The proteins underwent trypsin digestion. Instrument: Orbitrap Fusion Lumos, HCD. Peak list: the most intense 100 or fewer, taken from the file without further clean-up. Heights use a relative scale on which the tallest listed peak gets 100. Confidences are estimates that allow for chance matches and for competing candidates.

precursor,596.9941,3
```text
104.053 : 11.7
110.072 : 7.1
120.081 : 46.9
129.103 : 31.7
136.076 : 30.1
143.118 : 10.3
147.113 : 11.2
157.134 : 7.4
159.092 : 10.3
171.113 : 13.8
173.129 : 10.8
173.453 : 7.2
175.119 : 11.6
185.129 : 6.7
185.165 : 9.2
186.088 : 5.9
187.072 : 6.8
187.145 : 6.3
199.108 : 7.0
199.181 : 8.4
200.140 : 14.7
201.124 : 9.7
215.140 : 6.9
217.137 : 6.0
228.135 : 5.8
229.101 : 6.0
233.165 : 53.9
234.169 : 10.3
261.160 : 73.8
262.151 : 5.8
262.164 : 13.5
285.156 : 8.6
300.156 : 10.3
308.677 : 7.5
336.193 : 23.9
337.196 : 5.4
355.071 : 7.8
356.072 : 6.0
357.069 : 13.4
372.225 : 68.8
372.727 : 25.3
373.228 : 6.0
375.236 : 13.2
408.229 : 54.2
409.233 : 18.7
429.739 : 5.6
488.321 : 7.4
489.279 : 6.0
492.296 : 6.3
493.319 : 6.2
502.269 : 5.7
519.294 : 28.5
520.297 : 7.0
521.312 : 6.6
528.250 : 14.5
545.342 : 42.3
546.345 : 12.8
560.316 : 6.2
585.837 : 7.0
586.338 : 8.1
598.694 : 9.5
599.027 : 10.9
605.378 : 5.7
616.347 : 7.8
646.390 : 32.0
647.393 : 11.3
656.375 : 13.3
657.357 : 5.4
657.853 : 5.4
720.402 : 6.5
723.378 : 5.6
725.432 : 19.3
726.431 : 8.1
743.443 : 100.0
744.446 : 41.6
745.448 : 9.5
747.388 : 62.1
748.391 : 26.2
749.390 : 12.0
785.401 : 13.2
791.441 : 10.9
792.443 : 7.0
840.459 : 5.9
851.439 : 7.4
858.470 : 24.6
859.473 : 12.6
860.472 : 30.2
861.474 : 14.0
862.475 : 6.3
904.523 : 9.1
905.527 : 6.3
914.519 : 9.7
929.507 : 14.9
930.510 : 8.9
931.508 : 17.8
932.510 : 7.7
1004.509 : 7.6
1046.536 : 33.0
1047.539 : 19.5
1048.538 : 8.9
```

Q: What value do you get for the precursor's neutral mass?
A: 1787.960 Da; that is (m/z − 1.00728) times 3.

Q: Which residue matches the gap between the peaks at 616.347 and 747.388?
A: Between the peaks lies a gap of 131.041, matching methionine (M), for which the residue mass is 131.040.

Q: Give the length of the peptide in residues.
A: Residue count: 16.

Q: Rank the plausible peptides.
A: KINYPMLADPTGLLSR
Posterior probability: 0.99

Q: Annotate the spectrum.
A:
743.443: y7
372.225: y7²⁺
747.388: b6
545.342: y5
744.446: y7 13C
1046.536: b9
646.390: y6
860.472: b7
136.076: Y immonium
519.294: b4
748.391: b6 13C
372.727: y7²⁺ 13C
858.470: y8
1047.539: b9 13C
725.432: y7-H2O
931.508: b8
929.507: y9
200.140: internal IN-CO
528.250: internal PMLAD
861.474: b7 13C
171.113: internal GL
375.236: y3
546.345: y5 13C
859.473: y8 13C
749.390: b6 13C2
104.053: M immonium
175.119: y1
647.393: y6 13C
173.129: internal LS-CO
300.156: internal LAD
143.118: internal GL-CO
201.124: internal LS
745.448: y7 13C2
930.510: y9 13C
1048.538: b9 13C2
726.431: y7-H2O 13C
616.347: b5
932.510: b8 13C
308.677: b5²⁺
157.134: internal LA-CO
488.321: y4
199.108: internal PT
520.297: b4 13C
187.072: internal AD
185.129: internal LA
862.475: b7 13C2
373.228: y7²⁺ 13C2
229.101: internal PM
840.459: y8-H2O
228.135: internal IN
262.151: y2
502.269: b4-NH3
429.739: y8²⁺

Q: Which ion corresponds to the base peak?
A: m/z 743.443 is identified as y7, representing the last 7 residues (PTGLLSR), charge 1+.